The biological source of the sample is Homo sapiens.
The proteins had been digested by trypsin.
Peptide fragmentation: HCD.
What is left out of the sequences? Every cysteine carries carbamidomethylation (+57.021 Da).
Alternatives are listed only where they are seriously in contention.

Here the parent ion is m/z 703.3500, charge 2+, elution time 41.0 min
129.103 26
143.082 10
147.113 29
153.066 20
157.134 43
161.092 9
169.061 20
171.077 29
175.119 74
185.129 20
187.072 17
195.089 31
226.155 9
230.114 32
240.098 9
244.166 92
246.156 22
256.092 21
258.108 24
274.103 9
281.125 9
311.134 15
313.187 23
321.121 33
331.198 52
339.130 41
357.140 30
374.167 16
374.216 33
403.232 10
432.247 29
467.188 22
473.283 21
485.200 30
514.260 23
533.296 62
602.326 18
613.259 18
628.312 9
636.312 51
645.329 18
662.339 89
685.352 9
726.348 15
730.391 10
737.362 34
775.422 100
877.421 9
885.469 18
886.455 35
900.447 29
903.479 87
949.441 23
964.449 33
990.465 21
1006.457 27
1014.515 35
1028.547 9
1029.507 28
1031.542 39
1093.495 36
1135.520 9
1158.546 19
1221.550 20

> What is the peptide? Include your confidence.
* EGSTQQLQ[Deamidated]TTSPK - highly likely, 90%

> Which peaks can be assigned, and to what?
  775.42 y7
  244.17 y2
  662.34 y6
  903.48 y8
  533.30 y5
  331.20 y3
  1031.54 y9
  886.46 y8-NH3
  1014.52 y9-NH3
  230.11 internal TQ
  357.14 b4-H2O
  485.20 b5-H2O
  432.25 y4
  147.11 y1
  129.10 y1-H2O
  313.19 y3-H2O
  256.09 b3-H2O
  169.06 b2-H2O
  613.26 b6-H2O
  885.47 y8-H2O
  187.07 b2
  374.17 internal GSTQ
  726.35 b7-H2O
  274.10 b3
  226.16 y2-H2O

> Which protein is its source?
RNA-binding protein 26 (RBM26, Q5T8P6), residues 606 to 618.